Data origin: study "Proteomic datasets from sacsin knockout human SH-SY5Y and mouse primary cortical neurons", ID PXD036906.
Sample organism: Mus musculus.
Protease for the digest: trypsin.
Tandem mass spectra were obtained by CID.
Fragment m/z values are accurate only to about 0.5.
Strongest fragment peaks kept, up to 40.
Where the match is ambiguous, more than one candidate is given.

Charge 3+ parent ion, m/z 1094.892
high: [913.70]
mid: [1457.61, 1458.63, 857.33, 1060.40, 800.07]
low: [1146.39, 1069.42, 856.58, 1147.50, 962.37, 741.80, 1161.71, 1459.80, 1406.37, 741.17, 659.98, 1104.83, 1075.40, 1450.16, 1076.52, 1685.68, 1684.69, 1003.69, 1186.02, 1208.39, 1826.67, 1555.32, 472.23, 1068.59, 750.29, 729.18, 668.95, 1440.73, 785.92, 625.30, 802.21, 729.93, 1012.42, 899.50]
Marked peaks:
472.23,y4
625.30,b9++
668.95,b10++
729.18,y13++
750.29,b11++
785.92,y14++
800.07,b12++
802.21,y7
857.33,b13++
913.70,b14++
962.37,y8
1012.42,b16++
1060.40,b17-NH3++ or b17-H2O++
1069.42,b17++
1075.40,y9
1146.39,y10
1147.50,y10 13C
1406.37,b23++
1457.61,y13
1458.63,y13 13C
1684.69,y15
1685.68,y15 13C
First choice: (+229.16)-ADH(+57.02)QPLTEASYVNLPTIALC(+57.02)NTDSPLR
Reliability: 0.65
Competing matches: (+229.16)-AD(+57.02)HQPLTEASYVNLPTIALC(+57.02)NTDSPLR (confidence 0.05)
Same sequence; the site is what is uncertain.